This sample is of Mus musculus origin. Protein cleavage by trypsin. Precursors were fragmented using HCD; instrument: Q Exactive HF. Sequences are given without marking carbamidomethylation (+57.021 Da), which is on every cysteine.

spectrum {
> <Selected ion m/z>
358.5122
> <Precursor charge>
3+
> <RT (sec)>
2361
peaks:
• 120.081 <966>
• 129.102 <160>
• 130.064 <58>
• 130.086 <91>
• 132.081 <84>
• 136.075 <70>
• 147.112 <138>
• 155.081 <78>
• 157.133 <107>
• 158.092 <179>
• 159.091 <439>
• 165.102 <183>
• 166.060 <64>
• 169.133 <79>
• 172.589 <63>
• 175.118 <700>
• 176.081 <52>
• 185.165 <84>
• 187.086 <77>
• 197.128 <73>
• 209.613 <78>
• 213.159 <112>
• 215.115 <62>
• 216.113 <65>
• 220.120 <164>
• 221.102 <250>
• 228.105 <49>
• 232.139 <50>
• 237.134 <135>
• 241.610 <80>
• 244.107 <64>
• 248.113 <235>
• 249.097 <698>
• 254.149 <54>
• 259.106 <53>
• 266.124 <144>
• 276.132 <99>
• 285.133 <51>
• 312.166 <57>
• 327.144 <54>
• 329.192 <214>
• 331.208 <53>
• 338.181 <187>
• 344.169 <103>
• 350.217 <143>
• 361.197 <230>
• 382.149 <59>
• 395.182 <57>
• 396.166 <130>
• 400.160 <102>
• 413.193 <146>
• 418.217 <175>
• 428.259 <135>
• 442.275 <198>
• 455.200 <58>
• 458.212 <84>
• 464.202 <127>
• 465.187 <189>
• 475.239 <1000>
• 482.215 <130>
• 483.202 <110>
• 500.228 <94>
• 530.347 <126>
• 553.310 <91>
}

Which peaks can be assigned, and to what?
* 175.12 = y1 +R
* 361.20 = y2 +W
* 418.22 = y3 +G
* 209.61 = y3(2+)
* 475.24 = y4 +G
* 266.12 = b2 +QH
* 413.19 = b3 +F
* 500.23 = b4 +S
* 158.09 = y1-17
* 344.17 = y2-17
* 172.59 = y2-17(2+)
* 458.21 = y4-17
* 248.11 = b2-18
* 249.10 = b2-17
* 395.18 = b3-18
* 396.17 = b3-17
* 482.22 = b4-18
* 483.20 = b4-17
* 241.61 = b4-18(2+)
* 216.11 = GW-28 internal
* 244.11 = GW internal
* 285.13 = HF internal
* 120.08 = imm F
* 159.09 = imm W

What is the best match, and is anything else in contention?
  QHFSVGGWR: confident

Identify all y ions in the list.
y1, y2, y3 and y4.

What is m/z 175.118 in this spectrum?
The identity of the m/z 175.118 peak is y1: the last residue (R), charge 1+.

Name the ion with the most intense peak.
The peak at m/z 475.239 is y4: the last 4 residues (GGWR), charge 1+.

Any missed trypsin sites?
No missed cleavages.